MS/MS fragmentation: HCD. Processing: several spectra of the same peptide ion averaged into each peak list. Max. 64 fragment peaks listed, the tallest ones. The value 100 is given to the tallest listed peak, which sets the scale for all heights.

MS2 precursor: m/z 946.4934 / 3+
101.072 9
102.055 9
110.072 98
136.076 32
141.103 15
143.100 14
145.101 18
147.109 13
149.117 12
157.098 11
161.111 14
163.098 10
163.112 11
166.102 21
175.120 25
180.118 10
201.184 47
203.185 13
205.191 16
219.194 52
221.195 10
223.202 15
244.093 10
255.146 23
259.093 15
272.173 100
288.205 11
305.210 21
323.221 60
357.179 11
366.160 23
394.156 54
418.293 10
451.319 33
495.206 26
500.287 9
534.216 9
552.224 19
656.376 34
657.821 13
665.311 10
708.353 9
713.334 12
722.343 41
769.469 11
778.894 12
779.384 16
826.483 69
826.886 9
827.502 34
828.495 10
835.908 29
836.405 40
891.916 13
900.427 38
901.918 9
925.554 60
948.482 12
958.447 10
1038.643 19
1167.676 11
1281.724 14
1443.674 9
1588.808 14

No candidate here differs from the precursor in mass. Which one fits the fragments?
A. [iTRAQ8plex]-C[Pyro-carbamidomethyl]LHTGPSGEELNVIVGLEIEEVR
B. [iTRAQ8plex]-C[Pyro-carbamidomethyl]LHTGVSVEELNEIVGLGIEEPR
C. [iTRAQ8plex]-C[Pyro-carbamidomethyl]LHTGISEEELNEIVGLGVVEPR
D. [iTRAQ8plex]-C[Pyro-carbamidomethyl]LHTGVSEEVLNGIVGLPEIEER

Answer: C ([iTRAQ8plex]-C[Pyro-carbamidomethyl]LHTGISEEELNEIVGLGVVEPR). The matched b and y ions number 1 for A, 2 for B, 16 for C and 2 for D.

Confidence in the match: almost certain
Annotation:
- imm(E), 102.055
- imm(H), 110.072
- int. VG, 157.098
- y1+, 175.120
- int. NE, 244.093
- y2-NH3+, 255.146
- int. EE, 259.093
- y2+, 272.173
- intact tag, 305.210
- int. ELN, 357.179
- y4+, 500.287
- y6+, 656.376
- b9++, 657.821
- b10-H2O++, 713.334
- b10++, 722.343
- y7+, 769.469
- b11++, 778.894
- b11++ isotope, 779.384
- y8+, 826.483
- b12++, 835.908
- b12++ isotope, 836.405
- b13-NH3++, 891.916
- b13++, 900.427
- y9+, 925.554
- y10+, 1038.643
- y11+, 1167.676
- y12+, 1281.724
- b10+, 1443.674